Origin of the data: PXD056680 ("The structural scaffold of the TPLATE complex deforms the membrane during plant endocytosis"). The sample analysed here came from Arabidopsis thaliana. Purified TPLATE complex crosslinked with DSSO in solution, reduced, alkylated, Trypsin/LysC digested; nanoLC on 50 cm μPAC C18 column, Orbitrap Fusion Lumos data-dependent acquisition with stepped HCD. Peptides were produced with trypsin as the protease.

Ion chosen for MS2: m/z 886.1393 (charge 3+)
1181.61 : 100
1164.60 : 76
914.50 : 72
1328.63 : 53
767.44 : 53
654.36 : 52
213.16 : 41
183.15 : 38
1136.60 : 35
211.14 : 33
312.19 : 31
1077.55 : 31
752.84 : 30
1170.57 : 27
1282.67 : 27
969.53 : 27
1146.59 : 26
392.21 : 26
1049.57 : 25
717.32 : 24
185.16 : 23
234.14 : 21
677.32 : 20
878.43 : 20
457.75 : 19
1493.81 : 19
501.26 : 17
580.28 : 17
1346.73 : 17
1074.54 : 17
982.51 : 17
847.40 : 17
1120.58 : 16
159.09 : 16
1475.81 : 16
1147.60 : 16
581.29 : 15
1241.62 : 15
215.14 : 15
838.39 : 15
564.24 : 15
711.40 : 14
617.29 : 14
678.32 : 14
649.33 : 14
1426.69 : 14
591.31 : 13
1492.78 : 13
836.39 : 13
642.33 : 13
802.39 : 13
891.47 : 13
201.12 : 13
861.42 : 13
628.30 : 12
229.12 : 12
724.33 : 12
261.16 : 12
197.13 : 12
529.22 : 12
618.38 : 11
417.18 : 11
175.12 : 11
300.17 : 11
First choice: SRPVVDLFYSPITPDGFFLISASK (90%)
Mods: none | Monoisotopic mass: 2655.3948 Da | Precursor mass error: +0.5 ppm | Share of listed intensity explained: 59% | Bond coverage: 11 of 23 | Measured neutral mass: 2655.396 Da | Stretches of unproven order: S1-D6, P11-I12, P14-D15, G16-F18, S21-A22, S23-K24
Marked peaks: 1181.61 y11 | 1164.60 b10 | 914.50 b8 | 767.44 b7 | 654.36 b6 | 183.15 int. PI-CO | 1136.60 a10 | 211.14 int. PI | 312.19 int. PIT | 1077.55 b9 | 1282.67 y12 | 969.53 y9 | 1146.59 b10-H2O | 392.21 y4 | 1049.57 a9 | 234.14 y2 | 677.32 int. PDGFFL | 457.75 b8++ | 1475.81 b13 | 581.29 int. PITPDG | 215.14 int. IT | 564.24 int. PDGFF | 591.31 y11++ | 1492.78 y14 | 201.12 int. IS | 229.12 int. DL | 261.16 b5-H2O++ | 197.13 int. PV | 618.38 y6 | 417.18 int. PDGF